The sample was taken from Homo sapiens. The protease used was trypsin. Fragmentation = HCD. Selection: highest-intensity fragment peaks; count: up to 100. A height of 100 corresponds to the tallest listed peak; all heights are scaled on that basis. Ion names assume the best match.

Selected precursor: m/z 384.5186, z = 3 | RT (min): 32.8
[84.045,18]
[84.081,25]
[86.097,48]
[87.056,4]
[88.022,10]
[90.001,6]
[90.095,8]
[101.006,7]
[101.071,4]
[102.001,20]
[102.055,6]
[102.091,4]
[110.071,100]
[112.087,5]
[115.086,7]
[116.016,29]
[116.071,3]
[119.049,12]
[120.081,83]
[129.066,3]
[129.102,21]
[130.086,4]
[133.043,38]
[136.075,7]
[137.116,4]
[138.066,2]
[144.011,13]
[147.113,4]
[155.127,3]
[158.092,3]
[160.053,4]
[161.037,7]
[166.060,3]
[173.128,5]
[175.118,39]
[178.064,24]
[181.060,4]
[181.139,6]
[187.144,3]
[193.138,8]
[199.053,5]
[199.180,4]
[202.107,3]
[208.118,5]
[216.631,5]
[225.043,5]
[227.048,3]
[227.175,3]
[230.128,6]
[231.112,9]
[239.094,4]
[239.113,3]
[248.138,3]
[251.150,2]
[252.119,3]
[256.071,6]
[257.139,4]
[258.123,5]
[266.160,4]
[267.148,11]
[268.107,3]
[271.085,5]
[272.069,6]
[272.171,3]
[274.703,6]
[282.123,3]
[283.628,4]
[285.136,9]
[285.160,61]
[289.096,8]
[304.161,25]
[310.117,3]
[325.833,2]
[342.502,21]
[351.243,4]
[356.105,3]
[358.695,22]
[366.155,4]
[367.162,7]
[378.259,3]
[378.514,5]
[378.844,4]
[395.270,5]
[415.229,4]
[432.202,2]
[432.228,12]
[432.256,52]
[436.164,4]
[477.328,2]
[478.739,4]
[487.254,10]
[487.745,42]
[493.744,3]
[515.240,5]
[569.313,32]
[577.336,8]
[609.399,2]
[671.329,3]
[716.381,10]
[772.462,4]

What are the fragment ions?
y1 (175.12) | y2 (304.16) | y3 (432.26) | y3++ (216.63) | y4 (569.31) | y4++ (285.16) | y5 (716.38) | y5++ (358.70) | y6++ (432.23) | b2 (289.10) | b3 (436.16) | y1-NH3 (158.09) | y3-NH3 (415.23) | y3-NH3++ (208.12) | y7-H2O++ (487.25) | y7-NH3++ (487.75) | b2-H2O (271.09) | b2-NH3 (272.07) | a1 (133.04) | precursor-H2O+++ (378.51) | precursor-NH3+++ (378.84) | internal FH-CO (257.14) | internal HK (266.16) | internal FH (285.14) | internal FFH (432.20) | immonium E-H2O (84.05) | immonium K-NH3 (84.08) | immonium Q (101.07) | immonium E (102.06) | immonium H (110.07) | immonium R-NH3 (112.09) | immonium F (120.08)

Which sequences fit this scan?
  C[+57.0215]QFFHKER - confident, 99%

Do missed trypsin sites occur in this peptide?
Yes, 1; the enzyme did not cut after K6.

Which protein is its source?
Amyloid beta precursor like protein 2 (APLP2, Q06481), residues 149 to 156.